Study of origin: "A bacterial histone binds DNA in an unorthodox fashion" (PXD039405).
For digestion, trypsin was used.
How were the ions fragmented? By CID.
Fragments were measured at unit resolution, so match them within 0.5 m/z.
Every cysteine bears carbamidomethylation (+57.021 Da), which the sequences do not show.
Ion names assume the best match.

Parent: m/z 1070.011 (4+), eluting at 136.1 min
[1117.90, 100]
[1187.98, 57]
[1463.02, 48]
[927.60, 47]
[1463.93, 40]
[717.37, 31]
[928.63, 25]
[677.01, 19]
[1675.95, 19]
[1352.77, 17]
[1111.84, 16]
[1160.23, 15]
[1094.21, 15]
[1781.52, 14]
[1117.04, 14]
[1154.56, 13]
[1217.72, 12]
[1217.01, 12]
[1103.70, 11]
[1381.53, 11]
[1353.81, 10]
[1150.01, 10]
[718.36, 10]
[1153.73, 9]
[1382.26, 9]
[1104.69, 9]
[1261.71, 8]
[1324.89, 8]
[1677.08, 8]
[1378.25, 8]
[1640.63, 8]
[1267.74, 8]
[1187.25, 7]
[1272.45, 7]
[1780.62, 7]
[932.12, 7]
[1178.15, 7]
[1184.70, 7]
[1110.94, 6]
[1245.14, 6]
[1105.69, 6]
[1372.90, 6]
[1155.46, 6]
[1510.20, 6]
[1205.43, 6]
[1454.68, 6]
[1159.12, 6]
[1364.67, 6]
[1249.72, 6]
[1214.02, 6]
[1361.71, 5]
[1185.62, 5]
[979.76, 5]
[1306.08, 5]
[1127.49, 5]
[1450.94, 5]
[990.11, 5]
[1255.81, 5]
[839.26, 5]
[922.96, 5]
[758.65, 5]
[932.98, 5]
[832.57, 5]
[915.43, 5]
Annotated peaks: 717.37 -> y7; 927.60 -> y9 +PI; 1127.49 -> y11 +EA; 1184.70 -> y12 +G; 1255.81 -> y13 +A; 1352.77 -> y14 +P; 677.01 -> y14 2+; 979.76 -> y19 2+; 990.11 -> b16 2+; 1217.01 -> b20 2+; 1267.74 -> b21 2+ +T; 1324.89 -> b22 2+ +D; 1381.53 -> b23 2+ +I; 1463.02 -> b24 2+ +Y; 1094.21 -> b28 3+; 1675.95 -> b29 2+ +A; 1117.90 -> b29 3+; 1187.98 -> b31 3+ +PI; 1150.01 -> y22 2+ or b30 3+; 718.36 -> y7 iso1; 928.63 -> y9 iso1; 1185.62 -> y12 iso1; 1353.81 -> y14 iso1
Potential peptides:
1. TQHCWHDFTTAFMEADQ[+0.9840]VLLTDIYPAGEAPIPGVTSEK, probability 30%
2. TQ[+0.9840]HCWHDFTTAFMEADQVLLTDIYPAGEAPIPGVTSEK, probability 25%
3. TQHCWHDFTTAFMEADQVLLTDIYPAGEAPIPGVTSEK at M+1, probability 20%
4. another sequence or form, probability 25%
Precursor neutral mass: 4276.015 Da